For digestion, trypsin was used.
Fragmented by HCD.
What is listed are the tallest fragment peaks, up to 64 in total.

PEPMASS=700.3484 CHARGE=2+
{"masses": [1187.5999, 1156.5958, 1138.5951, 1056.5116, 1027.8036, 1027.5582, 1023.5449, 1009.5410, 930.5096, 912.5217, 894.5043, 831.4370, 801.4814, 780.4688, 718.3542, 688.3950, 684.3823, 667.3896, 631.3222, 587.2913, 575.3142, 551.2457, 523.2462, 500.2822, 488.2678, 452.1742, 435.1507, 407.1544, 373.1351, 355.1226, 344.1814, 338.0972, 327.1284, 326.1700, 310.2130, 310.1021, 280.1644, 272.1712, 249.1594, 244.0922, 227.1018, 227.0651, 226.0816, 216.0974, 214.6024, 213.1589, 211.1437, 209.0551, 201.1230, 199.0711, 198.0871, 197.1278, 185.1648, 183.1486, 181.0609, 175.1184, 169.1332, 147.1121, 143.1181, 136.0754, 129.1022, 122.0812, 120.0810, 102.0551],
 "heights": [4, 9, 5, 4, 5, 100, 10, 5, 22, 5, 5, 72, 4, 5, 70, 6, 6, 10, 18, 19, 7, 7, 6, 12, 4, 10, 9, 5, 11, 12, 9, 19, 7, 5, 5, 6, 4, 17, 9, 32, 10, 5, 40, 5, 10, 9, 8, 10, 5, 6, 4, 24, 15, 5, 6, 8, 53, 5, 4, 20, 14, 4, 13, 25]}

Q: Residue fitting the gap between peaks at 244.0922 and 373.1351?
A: A gap of 129.0429 fits glutamate (E), residue mass 129.0426.

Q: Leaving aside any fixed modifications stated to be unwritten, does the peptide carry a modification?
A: Modifications to report: none.

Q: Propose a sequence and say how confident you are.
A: ENEPVLSMRPLD
Certainty: firm, 99%

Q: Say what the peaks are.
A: 102.0551: a1, 169.1332: internal PV-CO, 183.1486: internal PL-CO, 185.1648: internal VL-CO, 197.1278: internal PV, 201.1230: internal LS, 211.1437: internal PL, 213.1589: internal VL, 216.0974: a2, 226.0816: b2-H2O, 227.0651: b2-NH3, 227.1018: internal EP, 244.0922: b2, 310.2130: internal PVL, 326.1700: y3-H2O, 344.1814: y3, 355.1226: b3-H2O, 373.1351: b3, 452.1742: b4-H2O, 488.2678: internal LSMR, 500.2822: y4, 551.2457: b5-H2O, 631.3222: y5, 684.3823: internal PVLSMR, 718.3542: y6, 831.4370: y7, 930.5096: y8, 1009.5410: y9-H2O, 1027.5582: y9, 1056.5116: b9, 1138.5951: y10-H2O, 1156.5958: y10

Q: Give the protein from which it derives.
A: Photosystem II CP43 reaction center protein (psbC, G9FIC1, Phaeocystis antarctica), residues 460 to 471; number of other genes with the same peptide: 1.